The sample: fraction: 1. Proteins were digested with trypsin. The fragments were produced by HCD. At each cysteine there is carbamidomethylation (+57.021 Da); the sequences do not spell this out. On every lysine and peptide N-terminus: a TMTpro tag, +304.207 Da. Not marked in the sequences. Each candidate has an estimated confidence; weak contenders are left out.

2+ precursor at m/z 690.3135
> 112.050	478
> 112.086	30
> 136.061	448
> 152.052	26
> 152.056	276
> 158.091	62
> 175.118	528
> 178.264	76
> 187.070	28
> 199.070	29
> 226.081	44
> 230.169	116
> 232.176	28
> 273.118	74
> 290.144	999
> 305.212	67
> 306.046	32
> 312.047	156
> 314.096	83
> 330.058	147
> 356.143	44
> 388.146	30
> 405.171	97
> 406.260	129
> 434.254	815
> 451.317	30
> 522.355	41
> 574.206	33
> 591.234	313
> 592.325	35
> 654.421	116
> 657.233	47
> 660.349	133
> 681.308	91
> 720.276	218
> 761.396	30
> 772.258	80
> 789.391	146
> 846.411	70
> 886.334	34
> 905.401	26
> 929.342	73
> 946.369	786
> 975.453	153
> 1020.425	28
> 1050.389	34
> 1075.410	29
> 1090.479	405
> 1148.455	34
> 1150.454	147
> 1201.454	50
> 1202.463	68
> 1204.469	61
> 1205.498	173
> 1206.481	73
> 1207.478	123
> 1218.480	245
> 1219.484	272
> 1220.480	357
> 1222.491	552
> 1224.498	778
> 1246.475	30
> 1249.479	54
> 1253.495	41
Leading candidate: EPEEGEDDR (0.99)
Mods: only the fixed ones
Molecular formula: C49[13C]7H87N13[15N]2O25
Calculated monoisotopic mass: 1378.6173 Da
Error: -3.5 ppm
Explained intensity: 51%
Cleavages seen: 7 of 8
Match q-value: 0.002
Labelled peaks: 112.086 is imm. R-NH3, 158.091 is y1-NH3, 175.118 is y1, 187.070 is int EG, 273.118 is y2-NH3, 290.144 is y2, 305.212 is intact tag, 356.143 is int PEE, 388.146 is y3-NH3, 405.171 is y3, 406.260 is a1, 434.254 is b1, 574.206 is y5-NH3, 591.234 is y5, 657.233 is int PEEGED, 660.349 is b3, 681.308 is precursor-H2O++, 720.276 is y6, 761.396 is a4, 789.391 is b4, 846.411 is b5, 929.342 is y8-NH3, 946.369 is y8, 975.453 is b6, 1090.479 is b7, 1205.498 is b8